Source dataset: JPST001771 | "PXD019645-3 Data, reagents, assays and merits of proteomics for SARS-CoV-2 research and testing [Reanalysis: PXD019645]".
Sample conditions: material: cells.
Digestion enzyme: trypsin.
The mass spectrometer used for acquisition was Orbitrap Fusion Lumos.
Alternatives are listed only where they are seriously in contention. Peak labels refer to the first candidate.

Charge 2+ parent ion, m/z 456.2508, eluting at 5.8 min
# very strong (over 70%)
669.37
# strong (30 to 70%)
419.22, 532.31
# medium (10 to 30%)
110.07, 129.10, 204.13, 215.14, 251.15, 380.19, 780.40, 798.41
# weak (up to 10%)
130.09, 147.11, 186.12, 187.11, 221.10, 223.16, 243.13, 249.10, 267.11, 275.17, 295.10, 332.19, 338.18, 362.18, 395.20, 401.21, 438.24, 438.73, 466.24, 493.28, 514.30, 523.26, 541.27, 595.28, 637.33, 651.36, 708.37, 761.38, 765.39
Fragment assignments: 147.11 [y(1)], 419.22 [y(4)], 532.31 [y(5)], 669.37 [y(6)], 798.41 [y(7)], 243.13 [b(2)], 380.19 [b(3)], 493.28 [b(4)], 765.39 [b(7)], 129.10 [y(1)-H2O], 130.09 [y(1)-NH3], 401.21 [y(4)-H2O], 514.30 [y(5)-H2O], 780.40 [y(7)-H2O], 362.18 [b(3)-H2O], 215.14 [a(2)], 223.16 [int HL-CO], 249.10 [int EH-H2O], 251.15 [int HL], 267.11 [int EH], 110.07 [immonium H]
Plausible peptides: {"LEHLTGNK": "75%", "LEHLTNGK": "25%"}
The order of two neighbouring residues is in doubt.
Precursor neutral mass: 910.487 Da